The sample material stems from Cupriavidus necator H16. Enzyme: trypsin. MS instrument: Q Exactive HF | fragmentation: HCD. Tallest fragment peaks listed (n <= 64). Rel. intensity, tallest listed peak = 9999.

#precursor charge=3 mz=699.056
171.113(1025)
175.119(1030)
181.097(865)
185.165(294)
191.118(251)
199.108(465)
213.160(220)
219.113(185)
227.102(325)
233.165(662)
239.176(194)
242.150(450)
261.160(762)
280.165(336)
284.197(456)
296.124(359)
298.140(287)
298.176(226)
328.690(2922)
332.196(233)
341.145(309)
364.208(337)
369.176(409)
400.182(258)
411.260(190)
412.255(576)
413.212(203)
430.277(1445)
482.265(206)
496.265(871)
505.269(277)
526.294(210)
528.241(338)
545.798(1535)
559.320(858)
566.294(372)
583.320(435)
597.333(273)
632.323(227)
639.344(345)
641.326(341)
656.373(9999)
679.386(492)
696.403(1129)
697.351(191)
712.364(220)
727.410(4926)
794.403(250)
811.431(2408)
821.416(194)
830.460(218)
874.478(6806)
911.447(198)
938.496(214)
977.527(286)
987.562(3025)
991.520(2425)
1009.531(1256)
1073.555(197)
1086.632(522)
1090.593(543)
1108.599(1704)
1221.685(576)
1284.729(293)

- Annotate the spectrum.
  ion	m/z
y1	175.119
y4	430.277
y5	559.320
y5^2	280.165
y6	656.373
y6^2	328.690
y7	727.410
y7^2	364.208
y8	874.478
y9	987.562
y10	1086.632
y12	1284.729
b2	171.113
b3	284.197
b4	412.255
b6	583.320
b7	696.403
b8	811.431
b10	1009.531
b11	1108.599
b12	1221.685
y6-NH3	639.344
b6-NH3	566.294
b8-NH3	794.403
b10-H2O	991.520
b11-H2O	1090.593
internal-PT-H2O	181.097
internal-VL-CO	185.165
internal-FA-CO	191.118
internal-PT	199.108
internal-VL	213.160
internal-FA	219.113
internal-PE	227.102
internal-LF-CO	233.165
internal-LQ	242.150
internal-LF	261.160
internal-APE	298.140
internal-PTV	298.176
internal-LFA	332.196
internal-APEA	369.176
internal-GNID	400.182
internal-PTVL	411.260
internal-LQGN	413.212

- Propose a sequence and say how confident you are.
  VALQGNIDPTVLFAPEAAIR
Match confidence: very high

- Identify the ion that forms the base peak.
  Ion y6 is the peak at m/z 656.373: the last 6 residues (PEAAIR), charge 1+.

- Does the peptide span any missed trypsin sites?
  Missed cleavages: none.

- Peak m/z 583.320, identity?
  The signal at m/z 583.320 is annotated b6: the first 6 residues (VALQGN), charge 1+.